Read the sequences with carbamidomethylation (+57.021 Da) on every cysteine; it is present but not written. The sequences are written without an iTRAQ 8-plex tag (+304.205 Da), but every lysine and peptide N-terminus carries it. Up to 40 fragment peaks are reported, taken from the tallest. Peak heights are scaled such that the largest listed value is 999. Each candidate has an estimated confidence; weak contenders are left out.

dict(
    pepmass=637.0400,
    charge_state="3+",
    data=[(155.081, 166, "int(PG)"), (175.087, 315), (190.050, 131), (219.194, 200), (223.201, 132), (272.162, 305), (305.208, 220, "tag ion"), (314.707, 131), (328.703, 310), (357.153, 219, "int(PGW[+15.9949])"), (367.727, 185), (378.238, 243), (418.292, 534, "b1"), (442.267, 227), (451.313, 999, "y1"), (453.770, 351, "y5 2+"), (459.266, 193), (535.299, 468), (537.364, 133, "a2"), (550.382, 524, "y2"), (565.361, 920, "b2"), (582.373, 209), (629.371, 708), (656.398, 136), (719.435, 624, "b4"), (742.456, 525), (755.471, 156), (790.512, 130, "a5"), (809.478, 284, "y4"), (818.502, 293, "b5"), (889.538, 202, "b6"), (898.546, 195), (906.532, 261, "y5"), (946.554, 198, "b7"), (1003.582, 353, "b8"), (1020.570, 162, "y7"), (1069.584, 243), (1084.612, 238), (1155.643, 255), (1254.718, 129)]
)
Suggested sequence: LFPGVAGGPGW[+15.9949]VK (prob. 0.60) or LFPGVAGGP[+15.9949]GWVK (prob. 0.15) or something else (prob. 0.25)
Neutral mass: 1908.098 Da

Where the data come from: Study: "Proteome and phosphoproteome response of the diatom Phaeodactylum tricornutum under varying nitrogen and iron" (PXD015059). Origin (species): Phaeodactylum tricornutum. Experimental condition: material: cells. The proteins were cleaved with trypsin. Analysis was carried out on LTQ Orbitrap Velos.